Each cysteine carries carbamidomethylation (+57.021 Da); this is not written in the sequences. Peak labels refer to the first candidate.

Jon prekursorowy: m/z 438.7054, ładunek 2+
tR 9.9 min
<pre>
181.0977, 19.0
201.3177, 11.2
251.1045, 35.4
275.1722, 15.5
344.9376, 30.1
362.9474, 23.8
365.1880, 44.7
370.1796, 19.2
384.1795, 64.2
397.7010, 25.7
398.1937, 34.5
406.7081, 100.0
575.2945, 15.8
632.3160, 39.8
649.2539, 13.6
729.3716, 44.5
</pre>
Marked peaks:
181.0977,b2-CH4SO+
275.1722,y3+
365.1880,y7++
406.7081,prec-CH4SO++
575.2945,y5+
632.3160,y6+
729.3716,y7+
Interpretation: M(ox)PGHYGAK
P(correct): 0.99
PTMs: oxidation on M1 | Chemical formula: C38H57N11O11S | Theoretical neutral mass: 875.3960 Da | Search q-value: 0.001 | Protein match: Large ribosomal subunit protein uL3 (rplC, O66431) | Residues: 163-170 | Taxon: Aquifex aeolicus | Stretches of unproven order: H4-Y5, G6-K8

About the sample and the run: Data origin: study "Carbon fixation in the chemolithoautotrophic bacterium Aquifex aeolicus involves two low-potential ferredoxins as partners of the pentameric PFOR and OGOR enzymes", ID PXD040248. The sample derives from Aquifex aeolicus. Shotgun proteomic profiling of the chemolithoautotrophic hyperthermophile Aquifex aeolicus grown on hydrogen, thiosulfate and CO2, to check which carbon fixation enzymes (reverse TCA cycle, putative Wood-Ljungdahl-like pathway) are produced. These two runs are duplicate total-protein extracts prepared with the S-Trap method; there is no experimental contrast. Proteolysis: trypsin. Acquisition: HCD on Q Exactive.